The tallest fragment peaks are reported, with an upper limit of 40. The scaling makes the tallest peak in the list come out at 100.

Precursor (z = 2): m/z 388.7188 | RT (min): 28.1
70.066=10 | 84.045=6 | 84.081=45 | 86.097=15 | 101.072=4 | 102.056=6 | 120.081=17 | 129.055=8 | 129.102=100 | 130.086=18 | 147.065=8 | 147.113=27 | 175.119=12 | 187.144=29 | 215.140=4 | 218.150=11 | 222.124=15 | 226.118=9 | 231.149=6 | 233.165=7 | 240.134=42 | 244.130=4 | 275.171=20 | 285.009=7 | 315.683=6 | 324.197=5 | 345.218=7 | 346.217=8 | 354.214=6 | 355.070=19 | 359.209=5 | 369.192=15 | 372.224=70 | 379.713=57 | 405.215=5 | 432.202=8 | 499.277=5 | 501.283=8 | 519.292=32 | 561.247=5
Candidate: EKFPGAK
Chance of being right: 0.99
Elemental formula: C36H57N9O10
Intensity explained: 71%
Bonds covered: 6 of 6
Neutral mass: 775.423 Da
Stretches of unproven order: none
Assignments: 70.066 imm(P), 84.045 imm(E-H2O), 84.081 imm(K-NH3), 102.056 a1+, 120.081 imm(F), 129.102 y1-H2O+, 130.086 y1-NH3+, 147.113 y1+, 218.150 y2+, 226.118 PGA internal, 240.134 b2-H2O+, 275.171 y3+, 315.683 y6-NH3++, 324.197 y6++, 354.214 y4-H2O+, 372.224 y4+, 379.713 precursor-H2O++, 405.215 b3+, 519.292 y5+

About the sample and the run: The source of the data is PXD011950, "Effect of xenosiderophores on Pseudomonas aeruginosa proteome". The biological source of the sample is Pseudomonas aeruginosa PAO1. Experimental condition: strain: PAO1; material: cell lysate; medium: iron-starvation medium. The peptides result from digestion with trypsin. Source instrument: Q Exactive.